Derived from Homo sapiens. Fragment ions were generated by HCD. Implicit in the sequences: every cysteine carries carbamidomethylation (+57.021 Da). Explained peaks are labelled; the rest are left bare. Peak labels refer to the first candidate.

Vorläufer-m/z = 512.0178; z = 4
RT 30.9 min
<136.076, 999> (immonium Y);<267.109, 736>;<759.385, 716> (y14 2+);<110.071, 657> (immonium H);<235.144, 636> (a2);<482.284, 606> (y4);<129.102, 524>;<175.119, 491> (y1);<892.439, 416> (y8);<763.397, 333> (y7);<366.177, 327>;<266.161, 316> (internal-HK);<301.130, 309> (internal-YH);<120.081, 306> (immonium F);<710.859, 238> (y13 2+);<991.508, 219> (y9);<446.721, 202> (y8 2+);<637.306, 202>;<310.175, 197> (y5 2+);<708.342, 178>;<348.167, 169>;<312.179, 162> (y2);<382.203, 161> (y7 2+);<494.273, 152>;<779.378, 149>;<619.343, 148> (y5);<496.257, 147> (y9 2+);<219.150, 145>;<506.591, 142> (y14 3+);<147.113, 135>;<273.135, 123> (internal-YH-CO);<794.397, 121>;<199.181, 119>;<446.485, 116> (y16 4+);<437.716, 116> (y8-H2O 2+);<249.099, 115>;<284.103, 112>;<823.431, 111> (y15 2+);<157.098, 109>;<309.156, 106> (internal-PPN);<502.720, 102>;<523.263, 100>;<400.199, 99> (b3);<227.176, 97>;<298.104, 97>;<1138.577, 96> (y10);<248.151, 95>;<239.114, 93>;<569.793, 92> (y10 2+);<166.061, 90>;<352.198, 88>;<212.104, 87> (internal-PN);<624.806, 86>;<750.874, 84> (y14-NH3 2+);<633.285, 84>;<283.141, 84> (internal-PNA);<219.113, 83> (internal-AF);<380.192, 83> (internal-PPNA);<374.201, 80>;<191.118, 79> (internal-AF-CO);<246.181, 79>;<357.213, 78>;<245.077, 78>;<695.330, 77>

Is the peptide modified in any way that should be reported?
No modifications to list.

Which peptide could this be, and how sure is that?
VYHKPPNAFVEGSHGIHR
Certainty: 99%